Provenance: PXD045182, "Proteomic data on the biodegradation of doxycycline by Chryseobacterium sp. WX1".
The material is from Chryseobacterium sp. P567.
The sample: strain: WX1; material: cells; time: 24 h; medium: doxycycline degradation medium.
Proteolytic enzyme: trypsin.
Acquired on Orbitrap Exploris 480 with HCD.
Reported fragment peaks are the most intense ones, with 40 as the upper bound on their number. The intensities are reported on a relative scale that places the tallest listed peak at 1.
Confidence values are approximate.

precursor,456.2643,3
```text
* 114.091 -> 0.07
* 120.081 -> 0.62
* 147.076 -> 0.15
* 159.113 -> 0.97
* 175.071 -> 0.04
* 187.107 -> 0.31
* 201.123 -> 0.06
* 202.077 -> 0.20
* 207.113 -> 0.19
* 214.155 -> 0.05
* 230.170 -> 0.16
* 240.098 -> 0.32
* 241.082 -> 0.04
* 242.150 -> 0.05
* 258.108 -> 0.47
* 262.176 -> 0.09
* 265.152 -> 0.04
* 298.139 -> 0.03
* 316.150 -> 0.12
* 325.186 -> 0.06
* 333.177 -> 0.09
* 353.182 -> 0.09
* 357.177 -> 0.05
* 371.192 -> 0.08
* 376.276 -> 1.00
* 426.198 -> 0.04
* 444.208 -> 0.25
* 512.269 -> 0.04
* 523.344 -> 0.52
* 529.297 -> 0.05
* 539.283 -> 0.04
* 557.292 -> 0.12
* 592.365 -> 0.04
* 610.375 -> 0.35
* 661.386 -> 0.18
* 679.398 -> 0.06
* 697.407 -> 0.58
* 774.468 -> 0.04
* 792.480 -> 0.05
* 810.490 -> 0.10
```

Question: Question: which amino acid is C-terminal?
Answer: K, lysine.

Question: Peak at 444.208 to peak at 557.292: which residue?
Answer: The spacing of 113.084 matches leucine or isoleucine (L/I), whose residue mass is 113.084.

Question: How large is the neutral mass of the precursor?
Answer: 1365.771 Da, which is the difference m/z − 1.00728 multiplied by 3.

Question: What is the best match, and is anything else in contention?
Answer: SVEQILSSFK(+229.16) (99%)

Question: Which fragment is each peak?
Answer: Imm-F at 120.081, int SS-CO at 147.076, a2 at 159.113, int SS at 175.071, b2 at 187.107, int LS at 201.123, int QI-CO at 214.155, whole tag at 230.170, int EQ-H2O at 240.098, int QI at 242.150, int EQ at 258.108, y2 2+ at 262.176, b3-H2O at 298.139, b3 at 316.150, int EQI-H2O at 353.182, int VEQ at 357.177, int EQI at 371.192, y1 at 376.276, b4-H2O at 426.198, b4 at 444.208, y2 at 523.344, a5 at 529.297, b5-H2O at 539.283, b5 at 557.292, y3-H2O at 592.365, y3 at 610.375, y4-H2O at 679.398, y4 at 697.407, y5-H2O at 792.480, y5 at 810.490

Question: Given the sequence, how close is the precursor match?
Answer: Expected m/z 456.2642; deviation +0.3 ppm.

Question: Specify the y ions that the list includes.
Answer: y1, y2, y3, y4 and y5.

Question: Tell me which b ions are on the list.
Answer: b2, b3, b4 and b5.